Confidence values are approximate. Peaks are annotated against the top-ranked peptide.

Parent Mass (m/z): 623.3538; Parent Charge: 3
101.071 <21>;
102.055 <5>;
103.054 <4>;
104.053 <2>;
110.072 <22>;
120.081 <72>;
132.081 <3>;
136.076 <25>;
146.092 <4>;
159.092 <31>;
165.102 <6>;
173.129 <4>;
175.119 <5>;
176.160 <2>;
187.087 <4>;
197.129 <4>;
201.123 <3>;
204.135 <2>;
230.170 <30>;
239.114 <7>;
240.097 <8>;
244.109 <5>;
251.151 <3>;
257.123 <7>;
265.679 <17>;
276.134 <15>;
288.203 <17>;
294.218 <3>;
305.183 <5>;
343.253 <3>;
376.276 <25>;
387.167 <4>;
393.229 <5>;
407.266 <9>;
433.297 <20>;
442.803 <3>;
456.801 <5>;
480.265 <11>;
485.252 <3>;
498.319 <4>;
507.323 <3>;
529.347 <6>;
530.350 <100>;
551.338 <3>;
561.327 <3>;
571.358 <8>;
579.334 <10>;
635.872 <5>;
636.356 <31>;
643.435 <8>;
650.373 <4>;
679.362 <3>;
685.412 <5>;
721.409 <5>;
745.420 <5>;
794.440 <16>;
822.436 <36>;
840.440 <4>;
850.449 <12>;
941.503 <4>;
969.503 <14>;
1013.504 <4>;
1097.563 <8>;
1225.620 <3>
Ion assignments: 376.276 -> y1; 433.297 -> y2; 530.350 -> y3; 265.679 -> y3 2+; 643.435 -> y4; 480.265 -> b2; 579.334 -> b3; 636.356 -> b4; 822.436 -> b5; 969.503 -> b6; 1097.563 -> b7; 1225.620 -> b8; 561.327 -> b3-H2O; 551.338 -> a3; 794.440 -> a5; 941.503 -> a6; 244.109 -> GW internal; 257.123 -> QQ internal; 276.134 -> FQ internal; 101.071 -> Q immonium; 120.081 -> F immonium; 136.076 -> Y immonium; 159.092 -> W immonium; 230.170 -> tag ion
Call: [TMT6plex]-YSVGWFQQLPGK[TMT6plex]
Match confidence: 99%
Close rivals: none in contention
Formula: C84[13C]8H136N18[15N]2O21
Calculated monoisotopic mass: 1867.0398 Da
Precursor mass error: -0.1 ppm
Matched intensity: 71%
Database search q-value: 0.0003
Precursor neutral mass: 1867.040 Da

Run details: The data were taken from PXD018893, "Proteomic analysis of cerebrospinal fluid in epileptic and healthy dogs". Sampled organism(s): Canis lupus familiaris. Proteins were cut into peptides with trypsin. Data acquired on Q Exactive Plus.